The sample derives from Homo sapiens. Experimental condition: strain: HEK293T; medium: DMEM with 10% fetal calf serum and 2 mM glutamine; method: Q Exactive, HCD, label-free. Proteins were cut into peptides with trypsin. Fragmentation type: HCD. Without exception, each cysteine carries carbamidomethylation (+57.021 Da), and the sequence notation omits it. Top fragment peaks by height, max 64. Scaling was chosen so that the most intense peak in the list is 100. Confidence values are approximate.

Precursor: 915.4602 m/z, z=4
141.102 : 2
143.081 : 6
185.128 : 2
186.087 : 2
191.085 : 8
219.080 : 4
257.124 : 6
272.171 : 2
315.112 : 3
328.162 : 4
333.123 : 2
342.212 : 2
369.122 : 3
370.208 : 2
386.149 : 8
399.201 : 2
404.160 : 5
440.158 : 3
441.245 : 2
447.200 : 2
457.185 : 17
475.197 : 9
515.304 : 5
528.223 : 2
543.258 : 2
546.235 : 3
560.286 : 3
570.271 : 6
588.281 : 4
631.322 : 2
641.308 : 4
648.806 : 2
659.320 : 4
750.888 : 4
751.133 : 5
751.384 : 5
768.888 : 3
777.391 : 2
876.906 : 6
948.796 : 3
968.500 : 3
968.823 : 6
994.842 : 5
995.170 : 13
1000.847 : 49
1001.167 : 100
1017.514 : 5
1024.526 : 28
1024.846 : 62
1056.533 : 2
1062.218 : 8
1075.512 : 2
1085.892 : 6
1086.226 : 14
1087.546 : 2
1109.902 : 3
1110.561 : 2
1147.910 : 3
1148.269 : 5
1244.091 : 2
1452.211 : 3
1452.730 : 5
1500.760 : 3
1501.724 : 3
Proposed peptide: SMGGAAIAPPTSLVEKDKELPRDFPYEEDSRPR
Certainty: good, 90%
Modifications: none; Elemental formula: C159H252N44O53S; Bonds covered: 10 of 32; From protein: Splicing factor 45 (RBM17, Q96I25); Residues: 169-201; Protein's organism: Homo sapiens
Ions assigned: internal GGA (186.087); a2+ (191.085); b2+ (219.080); internal GGAA (257.124); y2+ (272.171); b4-H2O+ (315.112); b4+ (333.123); b5-H2O+ (386.149); b5+ (404.160); a6+ (447.200); b6-H2O+ (457.185); b6+ (475.197); y4+ (515.304); a7+ (560.286); b7-H2O+ (570.271); b7+ (588.281); a8+ (631.322); b8-H2O+ (641.308); b8+ (659.320); y24+++ (968.500); y25+++ (1000.847); y16++ (1017.514); y26+++ (1024.526); y27+++ (1062.218); y28+++ (1085.892); y28+++ isotope (1086.226); y24++ (1452.211); y25++ (1500.760)